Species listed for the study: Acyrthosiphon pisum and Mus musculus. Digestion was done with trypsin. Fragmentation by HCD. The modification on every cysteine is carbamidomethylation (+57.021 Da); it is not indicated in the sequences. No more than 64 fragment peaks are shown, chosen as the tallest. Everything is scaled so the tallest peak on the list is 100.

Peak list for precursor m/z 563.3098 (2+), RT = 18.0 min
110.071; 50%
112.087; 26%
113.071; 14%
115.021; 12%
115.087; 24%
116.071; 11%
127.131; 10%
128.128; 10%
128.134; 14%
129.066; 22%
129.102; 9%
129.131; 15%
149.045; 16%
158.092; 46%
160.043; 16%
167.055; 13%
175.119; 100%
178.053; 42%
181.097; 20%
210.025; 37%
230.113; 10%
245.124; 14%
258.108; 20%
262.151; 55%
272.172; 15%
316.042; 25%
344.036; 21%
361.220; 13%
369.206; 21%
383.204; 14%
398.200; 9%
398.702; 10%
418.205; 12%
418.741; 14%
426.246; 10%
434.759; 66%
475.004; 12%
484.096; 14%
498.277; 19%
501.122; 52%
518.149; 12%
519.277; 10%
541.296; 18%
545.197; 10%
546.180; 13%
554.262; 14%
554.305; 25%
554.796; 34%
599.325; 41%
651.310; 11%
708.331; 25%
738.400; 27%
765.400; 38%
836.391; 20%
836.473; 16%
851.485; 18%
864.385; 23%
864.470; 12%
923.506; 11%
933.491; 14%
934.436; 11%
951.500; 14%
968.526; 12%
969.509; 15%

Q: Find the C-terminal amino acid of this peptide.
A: Arginine, written R.

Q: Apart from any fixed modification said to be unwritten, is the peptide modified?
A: None.

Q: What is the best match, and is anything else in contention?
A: AGELRTHVSR
How sure: 0.99

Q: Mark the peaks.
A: 110.071 is imm. H; 112.087 is imm. R-17; 129.066 is b2; 158.092 is y1-17; 175.119 is y1; 230.113 is a3; 245.124 is y2-17; 258.108 is b3; 262.151 is y2; 361.220 is y3; 383.204 is b7(2+); 426.246 is y7-17(2+); 434.759 is y7(2+); 498.277 is y4; 519.277 is y9-17(2+); 554.305 is p-18(2+); 554.796 is p-17(2+); 599.325 is y5; 738.400 is y6-17; 765.400 is b7; 836.473 is a8; 851.485 is y7-17; 864.470 is b8; 923.506 is a9; 933.491 is b9-18; 951.500 is b9